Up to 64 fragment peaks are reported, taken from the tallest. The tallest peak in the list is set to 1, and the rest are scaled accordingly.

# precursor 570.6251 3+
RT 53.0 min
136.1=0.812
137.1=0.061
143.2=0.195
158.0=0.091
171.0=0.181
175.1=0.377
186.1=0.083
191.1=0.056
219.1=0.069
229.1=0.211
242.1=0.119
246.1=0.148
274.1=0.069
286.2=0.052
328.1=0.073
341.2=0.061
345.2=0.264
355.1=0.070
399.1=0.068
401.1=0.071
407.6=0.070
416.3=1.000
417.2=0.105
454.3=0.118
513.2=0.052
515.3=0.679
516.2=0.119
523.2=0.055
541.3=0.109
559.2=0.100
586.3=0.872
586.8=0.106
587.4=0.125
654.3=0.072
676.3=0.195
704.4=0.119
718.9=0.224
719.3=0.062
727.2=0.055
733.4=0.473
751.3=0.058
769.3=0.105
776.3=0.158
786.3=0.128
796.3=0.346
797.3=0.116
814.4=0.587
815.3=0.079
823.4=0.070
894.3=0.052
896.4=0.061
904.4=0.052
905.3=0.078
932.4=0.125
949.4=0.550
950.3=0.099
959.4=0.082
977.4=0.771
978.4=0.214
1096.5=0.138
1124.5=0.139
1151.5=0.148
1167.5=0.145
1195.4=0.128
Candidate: [Carbamidomethyl]-TDERPASYFAVAVAR
Estimated confidence: favoured, 80%
Competing matches: TD[Carbamidomethyl]ERPASYFAVAVAR - outside chance, 5%
Too few site-determining ions to place the modification firmly.
Matched peaks, taking the likeliest candidate: 175.1 (y1); 246.1 (y2); 345.2 (y3); 416.3 (y4); 515.3 (y5); 586.3 (y6); 733.4 (y7); 896.4 (y8); 1151.5 (y11); 654.3 (y12^2+); 718.9 (y13^2+); 776.3 (y14^2+); 274.1 (b2); 559.2 (b4); 727.2 (b6); 814.4 (b7); 407.6 (b7^2+); 977.4 (b8); 1124.5 (b9); 1195.4 (b10); 158.0 (y1-NH3); 229.1 (y2-NH3); 328.1 (y3-NH3); 541.3 (b4-H2O); 796.3 (b7-H2O); 959.4 (b8-H2O); 136.1 (Imm-Y); 417.2 (y4 13C); 516.2 (y5 13C); 797.3 (b7-H2O 13C); 815.3 (b7 13C); 978.4 (b8 13C)

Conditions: The enzyme used for digestion was trypsin. Fragmentation was carried out by HCD. Low-resolution MS/MS; allow 0.5 m/z on fragment masses.